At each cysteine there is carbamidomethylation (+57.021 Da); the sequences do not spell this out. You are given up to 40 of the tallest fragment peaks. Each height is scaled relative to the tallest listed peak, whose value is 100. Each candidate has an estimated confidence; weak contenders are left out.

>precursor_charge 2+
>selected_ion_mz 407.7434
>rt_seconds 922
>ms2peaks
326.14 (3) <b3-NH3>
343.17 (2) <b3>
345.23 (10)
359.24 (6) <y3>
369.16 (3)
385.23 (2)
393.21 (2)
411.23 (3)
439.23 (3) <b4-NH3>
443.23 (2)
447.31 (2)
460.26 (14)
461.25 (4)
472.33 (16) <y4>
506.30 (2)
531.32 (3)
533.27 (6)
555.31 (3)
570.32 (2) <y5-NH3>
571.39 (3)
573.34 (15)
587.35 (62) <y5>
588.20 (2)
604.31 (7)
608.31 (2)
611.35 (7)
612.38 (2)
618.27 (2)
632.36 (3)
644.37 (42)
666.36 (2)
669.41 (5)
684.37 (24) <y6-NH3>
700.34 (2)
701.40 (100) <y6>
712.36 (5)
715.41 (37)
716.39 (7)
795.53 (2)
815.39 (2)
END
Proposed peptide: LNDLIAR
Reliability: good
Modifications: none | Elemental formula: C35H63N11O11 | Explained intensity: 52% | Bond coverage: 4 of 6 | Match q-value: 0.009 | Measured neutral mass: 813.472 Da

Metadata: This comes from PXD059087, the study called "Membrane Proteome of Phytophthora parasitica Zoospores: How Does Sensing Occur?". The sample was prepared from Phytophthora nicotianae. Recorded for this sample: material: zoospore flagella membrane fraction; time: zoospore stage; medium: V8 liquid medium, then 2% water agar for 7 days, zoospores released in water; extract: membrane-enriched (Mem-PER), SDS-PAGE gel band in-gel tryptic digest. The protein sample was treated with trypsin for digestion. Data were collected on timsTOF Pro.